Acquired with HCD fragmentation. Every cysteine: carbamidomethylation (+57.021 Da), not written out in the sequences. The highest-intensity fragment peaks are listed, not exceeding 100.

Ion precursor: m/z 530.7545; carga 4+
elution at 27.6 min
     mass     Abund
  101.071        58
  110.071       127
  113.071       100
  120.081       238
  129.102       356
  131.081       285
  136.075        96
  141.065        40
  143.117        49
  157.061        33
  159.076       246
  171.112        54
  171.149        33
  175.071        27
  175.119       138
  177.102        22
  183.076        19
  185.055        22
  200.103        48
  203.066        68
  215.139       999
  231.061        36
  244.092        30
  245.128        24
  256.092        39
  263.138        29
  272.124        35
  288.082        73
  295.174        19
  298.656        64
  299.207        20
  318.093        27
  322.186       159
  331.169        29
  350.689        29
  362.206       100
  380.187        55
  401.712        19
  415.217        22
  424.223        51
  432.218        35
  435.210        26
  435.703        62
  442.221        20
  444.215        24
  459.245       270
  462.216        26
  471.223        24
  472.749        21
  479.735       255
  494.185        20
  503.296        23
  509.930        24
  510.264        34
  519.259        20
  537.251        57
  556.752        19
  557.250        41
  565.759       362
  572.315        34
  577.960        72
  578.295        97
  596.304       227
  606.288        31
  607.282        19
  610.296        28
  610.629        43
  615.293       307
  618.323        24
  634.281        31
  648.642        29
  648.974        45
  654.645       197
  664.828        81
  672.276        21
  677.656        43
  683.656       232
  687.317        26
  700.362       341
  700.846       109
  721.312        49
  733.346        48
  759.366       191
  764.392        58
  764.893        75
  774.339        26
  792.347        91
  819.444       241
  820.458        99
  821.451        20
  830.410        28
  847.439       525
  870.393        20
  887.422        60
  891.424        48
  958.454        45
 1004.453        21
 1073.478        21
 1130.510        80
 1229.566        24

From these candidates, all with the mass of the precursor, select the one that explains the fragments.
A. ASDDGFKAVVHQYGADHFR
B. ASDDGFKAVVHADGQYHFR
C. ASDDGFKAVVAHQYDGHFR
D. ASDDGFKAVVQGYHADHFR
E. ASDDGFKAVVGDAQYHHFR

Candidate E, ASDDGFKAVVGDAQYHHFR. Number of matched b and y ions: 17 for A, 17 for B, 17 for C, 17 for D and 25 for E.

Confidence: very high, 99%
Annotated peaks: Imm-Q = 101.071; Imm-H = 110.071; Imm-F = 120.081; a2 = 131.081; Imm-Y = 136.075; b2-H2O = 141.065; int(AV-CO) = 143.117; b2 = 159.076; int(AV) = 171.112; int(SD-CO) = 175.071; y1 = 175.119; int(SD-H2O) = 185.055; int(AQ) = 200.103; int(SD) = 203.066; int(DD) = 231.061; int(GDA) = 244.092; b3-H2O = 256.092; int(VGD) = 272.124; int(DDG) = 288.082; y4 2+ = 298.656; int(KAV) = 299.207; int(SDD) = 318.093; y2 = 322.186; y5 2+ = 380.187; y6-NH3 2+ = 435.703; y3-NH3 = 442.221; y6 2+ = 444.215; y3 = 459.245; y7-NH3 2+ = 471.223; y7 2+ = 479.735; y13 3+ = 509.930; y13 3+ 13C = 510.264; y8 2+ = 537.251; y9-H2O 2+ = 556.752; y9-NH3 2+ = 557.250; y9 2+ = 565.759; y15 3+ = 577.960; y4-H2O = 578.295; y4 = 596.304; y10-H2O 2+ = 606.288; y10 2+ = 615.293; y17 3+ = 654.645; y11 2+ = 664.828; y18 3+ = 683.656; b7 = 721.312; y5 = 759.366; y13 2+ = 764.392; y13 2+ 13C = 764.893; b8-H2O = 774.339; b8 = 792.347; y6-NH3 = 870.393; y6 = 887.422; b9 = 891.424; y7 = 958.454; y9 = 1130.510